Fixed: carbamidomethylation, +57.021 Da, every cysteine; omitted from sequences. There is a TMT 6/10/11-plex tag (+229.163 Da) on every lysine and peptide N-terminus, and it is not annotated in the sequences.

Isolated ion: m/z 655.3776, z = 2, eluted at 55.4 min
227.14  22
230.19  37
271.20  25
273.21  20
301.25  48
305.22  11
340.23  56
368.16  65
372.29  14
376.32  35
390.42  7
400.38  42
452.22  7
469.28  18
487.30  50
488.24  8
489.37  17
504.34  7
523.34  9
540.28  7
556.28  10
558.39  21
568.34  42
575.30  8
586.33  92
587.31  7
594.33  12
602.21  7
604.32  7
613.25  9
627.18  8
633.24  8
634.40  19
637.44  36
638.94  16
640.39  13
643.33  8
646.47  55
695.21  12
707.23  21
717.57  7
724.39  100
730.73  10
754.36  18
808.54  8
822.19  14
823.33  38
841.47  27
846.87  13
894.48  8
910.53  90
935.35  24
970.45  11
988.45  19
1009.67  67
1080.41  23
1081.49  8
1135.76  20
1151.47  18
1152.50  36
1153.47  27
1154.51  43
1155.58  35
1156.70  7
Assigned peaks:
556.28: y4
724.39: y6
823.33: y7
910.53: y8
1009.67: y9
301.25: b1
400.38: b2
487.30: b3
586.33: b4
754.36: b6
841.47: b7
988.45: b8
1135.76: b9
452.22: y3-NH3
568.34: b4-H2O
273.21: a1
372.29: a2
558.39: a4
305.22: y2-NH3 or y5-H2O^2+
469.28: y3 or b3-H2O
646.47: precursor-H2O^2+
488.24: b3 isotope
587.31: b4 isotope
Best hit: AVSVPASFFR
Certainty: 99%
Modified residues: only the fixed ones
Molecular formula: C59[13C]4H97N14[15N]O15
Calculated monoisotopic mass: 1308.7393 Da
Error: +1.0 ppm
From protein: Insulin receptor substrate 4 (IRS4, O14654)
Taxon: Homo sapiens
Measured neutral mass: 1308.741 Da

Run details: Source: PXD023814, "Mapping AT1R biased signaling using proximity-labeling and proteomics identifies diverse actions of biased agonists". The specimen is from Homo sapiens. Sample conditions: material: cells (streptavidin-enriched proximity-labeled proteins); genotype: doxycycline-inducible AT1R-APEX overexpression; extract: biotin-streptavidin enrichment; method: TMT multiplexed labeling, Orbitrap. The digesting enzyme was trypsin. How were the ions fragmented? By CID. Fragment masses are of low resolution, good to about 0.5 m/z.